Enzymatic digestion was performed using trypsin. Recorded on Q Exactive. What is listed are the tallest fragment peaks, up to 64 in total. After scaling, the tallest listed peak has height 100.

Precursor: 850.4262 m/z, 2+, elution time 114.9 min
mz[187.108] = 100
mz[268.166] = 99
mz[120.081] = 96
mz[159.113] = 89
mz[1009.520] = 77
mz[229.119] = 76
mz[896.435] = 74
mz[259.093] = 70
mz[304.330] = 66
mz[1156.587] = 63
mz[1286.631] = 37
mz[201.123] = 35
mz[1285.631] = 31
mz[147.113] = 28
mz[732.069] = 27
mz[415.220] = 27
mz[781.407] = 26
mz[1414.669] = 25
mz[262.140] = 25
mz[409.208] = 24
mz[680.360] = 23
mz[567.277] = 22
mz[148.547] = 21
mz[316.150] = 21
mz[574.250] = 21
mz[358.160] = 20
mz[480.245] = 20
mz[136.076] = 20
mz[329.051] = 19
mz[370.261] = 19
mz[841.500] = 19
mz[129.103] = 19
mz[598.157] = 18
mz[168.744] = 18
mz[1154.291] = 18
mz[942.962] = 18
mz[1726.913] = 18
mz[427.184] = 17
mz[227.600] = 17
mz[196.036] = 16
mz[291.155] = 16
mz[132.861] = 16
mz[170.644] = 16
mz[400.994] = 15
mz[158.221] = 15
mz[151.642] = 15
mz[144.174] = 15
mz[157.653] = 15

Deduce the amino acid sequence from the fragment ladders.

For the precursor at m/z 850.4262 in charge state 2+, the neutral mass is 1698.838 Da.

Beginning at water plus a proton (19.018), read the y ions from the C-terminus:
y1 147.113: +128.095 = K
y2 262.140: +115.027 = D
y3 409.208: +147.068 = F
y4 480.245: +71.037 = A
y5 567.277: +87.032 = S
y6 680.360: +113.083 = L/I
y7 781.407: +101.047 = T
y8 896.435: +115.028 = D
y9 1009.520: +113.085 = L/I
y10 1156.587: +147.067 = F
y11 1285.631: +129.044 = E
y12 1414.669: +129.038 = E
From the last y ion to the whole peptide (MH+): 285.18 = an open gap

Reading the b ions from the N-terminus, with a proton (1.007) as the start:
b2 187.108: +186.101 = maybe S + V; order not shown
b4 415.220: +228.112 = maybe D + L/I, or E + V, or M + P; order not shown

From b 187.108, y 1414.669 and the neutral mass: 99.08 = V

So far the sequence reads (186.101 Da)VEEFLDTLSAFDK, with masses in place of the unread parts. Read L as L or I.

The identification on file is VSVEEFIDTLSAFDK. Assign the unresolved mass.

Gap 186.101 -> VS (186.100)
Peptide mass: 1698.835 Da (calculated).

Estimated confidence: very strong, 99%
Ions assigned: b2 (187.11); b3-H2O (268.17); immonium F (120.08); a2 (159.11); y9 (1009.52); int VE (229.12); y8 (896.44); int EE (259.09); y10 (1156.59); y11 isotope (1286.63); int LS (201.12); y11 (1285.63); y1 (147.11); b4 (415.22); y7 (781.41); y12 (1414.67); y2 (262.14); y3 (409.21); y6 (680.36); y5 (567.28); int SVE (316.15); int VEE (358.16); y4 (480.25); y1-H2O (129.10)